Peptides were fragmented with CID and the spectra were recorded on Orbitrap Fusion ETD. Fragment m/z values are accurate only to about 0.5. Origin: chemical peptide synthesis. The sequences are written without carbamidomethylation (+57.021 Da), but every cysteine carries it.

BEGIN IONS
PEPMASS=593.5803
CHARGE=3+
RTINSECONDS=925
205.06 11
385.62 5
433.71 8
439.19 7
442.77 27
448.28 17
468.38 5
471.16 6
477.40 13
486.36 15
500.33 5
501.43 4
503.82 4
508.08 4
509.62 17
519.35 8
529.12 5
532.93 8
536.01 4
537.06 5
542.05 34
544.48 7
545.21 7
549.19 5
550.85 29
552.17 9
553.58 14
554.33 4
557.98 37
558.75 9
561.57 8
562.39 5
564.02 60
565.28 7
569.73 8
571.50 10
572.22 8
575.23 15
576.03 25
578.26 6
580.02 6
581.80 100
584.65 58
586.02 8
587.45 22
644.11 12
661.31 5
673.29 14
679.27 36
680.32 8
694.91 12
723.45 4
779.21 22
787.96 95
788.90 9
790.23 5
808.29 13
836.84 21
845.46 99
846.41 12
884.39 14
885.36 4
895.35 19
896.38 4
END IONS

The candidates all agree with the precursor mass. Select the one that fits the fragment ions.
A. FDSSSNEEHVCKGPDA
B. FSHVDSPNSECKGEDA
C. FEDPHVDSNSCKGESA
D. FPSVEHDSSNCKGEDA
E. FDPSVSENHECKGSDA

Option B.

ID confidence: 99%
Assigned peaks: 205.06: y2, 519.35: y5, 679.27: y6, 808.29: y7, 895.35: y8, 448.28: y8²⁺, 553.58: y10²⁺, 471.16: b4, 673.29: b6, 884.39: b8, 442.77: b8²⁺, 486.36: b9²⁺, 550.85: b10²⁺, 694.91: b12²⁺, 723.45: b13²⁺, 787.96: b14²⁺, 845.46: b15²⁺, 564.02: b15³⁺, 661.31: y6-H2O, 790.23: y7-H2O, 439.19: y8-H2O²⁺, 433.71: b8-H2O²⁺, 477.40: b9-H2O²⁺, 680.32: y6 13C, 885.36: b8 13C, 896.38: y8 13C